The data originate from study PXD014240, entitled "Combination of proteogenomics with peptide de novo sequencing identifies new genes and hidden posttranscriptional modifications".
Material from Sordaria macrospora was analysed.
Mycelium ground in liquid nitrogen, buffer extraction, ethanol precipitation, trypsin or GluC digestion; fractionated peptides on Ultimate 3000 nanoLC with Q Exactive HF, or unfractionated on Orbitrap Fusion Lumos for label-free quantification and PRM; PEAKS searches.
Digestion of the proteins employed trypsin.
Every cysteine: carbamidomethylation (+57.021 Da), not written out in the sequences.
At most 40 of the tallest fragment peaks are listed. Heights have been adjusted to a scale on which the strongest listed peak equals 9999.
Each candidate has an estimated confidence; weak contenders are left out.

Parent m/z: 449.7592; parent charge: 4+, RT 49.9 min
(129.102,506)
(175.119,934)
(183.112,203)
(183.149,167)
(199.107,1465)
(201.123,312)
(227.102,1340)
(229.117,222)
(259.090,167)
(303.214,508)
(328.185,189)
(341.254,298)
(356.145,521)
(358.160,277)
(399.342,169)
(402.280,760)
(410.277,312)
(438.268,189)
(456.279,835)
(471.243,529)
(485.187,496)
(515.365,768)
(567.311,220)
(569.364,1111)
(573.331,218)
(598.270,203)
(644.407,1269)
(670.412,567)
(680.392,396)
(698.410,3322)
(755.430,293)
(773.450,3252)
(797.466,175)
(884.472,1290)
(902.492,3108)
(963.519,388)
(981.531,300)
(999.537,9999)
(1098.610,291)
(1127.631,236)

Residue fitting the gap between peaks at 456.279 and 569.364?
The spacing of 113.085 matches leucine or isoleucine (L/I), whose residue mass is 113.084.

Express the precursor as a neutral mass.
(m/z − 1.00728) × 4 = 1795.008 Da.

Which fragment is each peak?
175.119 -> y1, 199.107 -> int(PE-CO), 201.123 -> int(LD-CO), 227.102 -> int(PE), 229.117 -> int(LD), 259.090 -> int(EE), 303.214 -> y2, 328.185 -> int(VLD), 341.254 -> b3, 356.145 -> int(PEE), 358.160 -> int(DLE), 402.280 -> y3, 438.268 -> b4-H2O, 456.279 -> b4, 471.243 -> int(LDLE), 485.187 -> int(PEEE), 515.365 -> y4, 569.364 -> b5, 598.270 -> int(PEEEL), 644.407 -> y5, 670.412 -> a6, 680.392 -> b6-H2O, 698.410 -> b6, 773.450 -> y6, 797.466 -> b7, 884.472 -> y7-H2O, 902.492 -> y7, 981.531 -> y8-H2O, 999.537 -> y8, 1098.610 -> y9

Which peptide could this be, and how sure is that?
KVLDLEVPEEELVKR, very high

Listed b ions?
b3, b4, b5, b6 and b7.

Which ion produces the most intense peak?
mz=999.537; ion=y8; description=the last 8 residues (PEEELVKR), charge 1+

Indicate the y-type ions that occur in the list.
y1, y2, y3, y4, y5, y6, y7, y8 and y9.

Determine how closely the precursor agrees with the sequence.
The theoretical value, m/z 449.7596, yields a relative error of -0.8 ppm.